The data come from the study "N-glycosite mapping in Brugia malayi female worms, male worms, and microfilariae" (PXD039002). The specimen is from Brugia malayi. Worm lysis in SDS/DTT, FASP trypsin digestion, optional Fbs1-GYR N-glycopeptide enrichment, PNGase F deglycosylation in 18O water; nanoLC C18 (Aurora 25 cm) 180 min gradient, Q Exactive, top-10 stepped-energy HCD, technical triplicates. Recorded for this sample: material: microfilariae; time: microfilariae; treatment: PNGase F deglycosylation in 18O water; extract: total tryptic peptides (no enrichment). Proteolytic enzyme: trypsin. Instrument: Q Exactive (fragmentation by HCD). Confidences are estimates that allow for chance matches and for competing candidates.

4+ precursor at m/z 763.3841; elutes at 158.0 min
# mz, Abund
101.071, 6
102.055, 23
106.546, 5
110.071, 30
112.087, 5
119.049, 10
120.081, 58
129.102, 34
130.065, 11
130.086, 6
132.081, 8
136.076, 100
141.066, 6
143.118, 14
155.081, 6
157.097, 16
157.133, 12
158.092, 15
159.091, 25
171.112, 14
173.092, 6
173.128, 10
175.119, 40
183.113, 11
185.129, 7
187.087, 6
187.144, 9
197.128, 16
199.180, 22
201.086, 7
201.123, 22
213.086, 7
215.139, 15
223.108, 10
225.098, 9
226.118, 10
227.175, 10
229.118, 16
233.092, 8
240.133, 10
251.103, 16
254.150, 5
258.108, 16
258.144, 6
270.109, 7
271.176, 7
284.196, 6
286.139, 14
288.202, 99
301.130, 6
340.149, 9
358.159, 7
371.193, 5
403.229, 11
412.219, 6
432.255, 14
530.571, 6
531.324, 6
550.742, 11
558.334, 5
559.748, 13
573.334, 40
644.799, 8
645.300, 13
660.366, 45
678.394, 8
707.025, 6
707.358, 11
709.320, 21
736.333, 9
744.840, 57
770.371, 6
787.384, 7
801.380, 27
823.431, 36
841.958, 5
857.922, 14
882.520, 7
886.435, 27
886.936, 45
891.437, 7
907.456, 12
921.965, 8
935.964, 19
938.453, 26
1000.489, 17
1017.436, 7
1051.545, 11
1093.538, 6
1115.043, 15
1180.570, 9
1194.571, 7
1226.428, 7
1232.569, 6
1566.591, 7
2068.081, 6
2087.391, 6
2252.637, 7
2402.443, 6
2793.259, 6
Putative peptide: YSISHYHETLGEALLGVELDYSGLDIR (prob. 99%)
PTMs: none | Precursor error: +1.3 ppm | Explained intensity: 75% | Cleavages seen: 18 of 26 | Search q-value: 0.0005 | Protein: Transmembrane 9 superfamily member (Bm6514, A0A4E9ESJ7) | Location: 70-96 | Taxon: Brugia malayi
Peak labels: y1 = 175.119 | y2 = 288.202 | y3 = 403.229 | y5 = 573.334 | y6 = 660.366 | y7 = 823.431 | y7^2+ = 412.219 | y8 = 938.453 | y9 = 1051.545 | y10 = 1180.570 | b2 = 251.103 | b8 = 1017.436 | b9^2+ = 559.748 | b11^2+ = 644.799 | b12^2+ = 709.320 | b13^2+ = 744.840 | b14^2+ = 801.380 | b15^2+ = 857.922 | b16^2+ = 886.435 | b17^2+ = 935.964 | b18^2+ = 1000.489 | y1-NH3 = 158.092 | y2-NH3 = 271.176 | b2-H2O = 233.092 | b9-H2O^2+ = 550.742 | a2 = 223.108 | int(GV-CO) = 129.102 | int(LG-CO) = 143.118 | int(GV) = 157.097 | int(AL-CO) = 157.133 | int(LG) = 171.112 | int(EA-CO) = 173.092 | int(SI-CO) = 173.128 | int(SI-H2O) = 183.113 | int(AL) = 185.129 | int(TL-CO) = 187.144 | int(TL-H2O) = 197.128 | int(LL-CO) = 199.180 | int(EA) = 201.086 | int(SI) = 201.123 | int(TL) = 215.139 | int(SH) = 225.098 | int(LL) = 227.175 | int(VE) = 229.118 | int(SGL-H2O) = 240.133 | int(GEA) = 258.108 | int(SGL) = 258.144 | int(LLG) = 284.196 | int(GVE) = 286.139 | int(HY) = 301.130 | int(ELD-H2O) = 340.149 | int(ELD) = 358.159 | int(LGEA) = 371.193 | E immonium = 102.055 | H immonium = 110.071 | R-NH3 immonium = 112.087 | Y immonium = 136.076 | b16^2+ 13C = 886.936